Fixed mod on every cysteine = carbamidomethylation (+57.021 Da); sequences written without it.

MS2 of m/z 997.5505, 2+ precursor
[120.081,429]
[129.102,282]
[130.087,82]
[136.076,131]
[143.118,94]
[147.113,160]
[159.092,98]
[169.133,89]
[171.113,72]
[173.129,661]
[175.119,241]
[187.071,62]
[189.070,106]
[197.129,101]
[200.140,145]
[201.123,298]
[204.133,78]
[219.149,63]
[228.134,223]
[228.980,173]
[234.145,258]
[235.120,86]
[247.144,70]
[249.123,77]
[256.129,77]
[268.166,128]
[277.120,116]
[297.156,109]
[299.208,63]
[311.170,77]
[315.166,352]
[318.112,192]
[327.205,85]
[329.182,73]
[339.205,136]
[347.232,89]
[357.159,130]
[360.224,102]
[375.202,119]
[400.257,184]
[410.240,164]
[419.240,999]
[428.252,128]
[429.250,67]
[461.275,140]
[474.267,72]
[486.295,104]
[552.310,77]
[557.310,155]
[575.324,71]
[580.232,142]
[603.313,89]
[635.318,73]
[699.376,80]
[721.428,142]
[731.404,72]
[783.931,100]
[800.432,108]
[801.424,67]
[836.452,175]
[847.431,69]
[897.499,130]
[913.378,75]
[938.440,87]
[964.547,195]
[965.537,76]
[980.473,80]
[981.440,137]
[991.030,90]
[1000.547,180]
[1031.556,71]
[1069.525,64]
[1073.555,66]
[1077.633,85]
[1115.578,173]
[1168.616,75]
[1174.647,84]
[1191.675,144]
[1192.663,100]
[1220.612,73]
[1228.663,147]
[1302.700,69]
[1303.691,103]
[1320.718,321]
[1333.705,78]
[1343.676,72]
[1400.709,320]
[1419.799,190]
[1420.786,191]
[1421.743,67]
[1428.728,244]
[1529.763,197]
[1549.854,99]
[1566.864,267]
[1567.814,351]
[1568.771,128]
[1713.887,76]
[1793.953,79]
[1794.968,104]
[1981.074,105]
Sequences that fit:
* TVGGIFVENLKDFLNLSK [0.99]
Modifications: none | Theoretical neutral mass: 1993.0884 Da | Explained intensity: 42% | Backbone bonds with an ion: 14 of 17 | Neutral mass: 1993.086 Da | Order not shown by the fragments: T1-V2, F13-L14
Fragment annotation: 147.113 is y1 +K, 234.145 is y2 +S, 347.232 is y3 +L, 461.275 is y4 +N, 721.428 is y6 +FL, 836.452 is y7 +D, 964.547 is y8 +K, 1077.633 is y9 +L, 1191.675 is y10 +N, 1320.718 is y11 +E, 1419.799 is y12 +V, 1566.864 is y13 +F, 783.931 is y13(2+), 897.499 is y16(2+) +GGI, 201.123 is b2 +TV, 315.166 is b4 +GG, 428.252 is b5 +I, 575.324 is b6 +F, 129.102 is y1-H2O, 130.087 is y1-NH3, 1174.647 is y10-NH3, 1302.700 is y11-H2O, 1303.691 is y11-NH3, 297.156 is b4-H2O, 410.240 is b5-H2O, 557.310 is b6-H2O, 173.129 is a2, 400.257 is a5, 228.134 is GGI internal, 327.205 is VGGI internal, 375.202 is FLN internal, 120.081 is F immonium

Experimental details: Sample details: organism: Metallosphaera javensis; material: whole cells; treatment: none (host monoculture). Proteins were cut into peptides with trypsin. Run on Orbitrap Exploris 480, fragmented with HCD.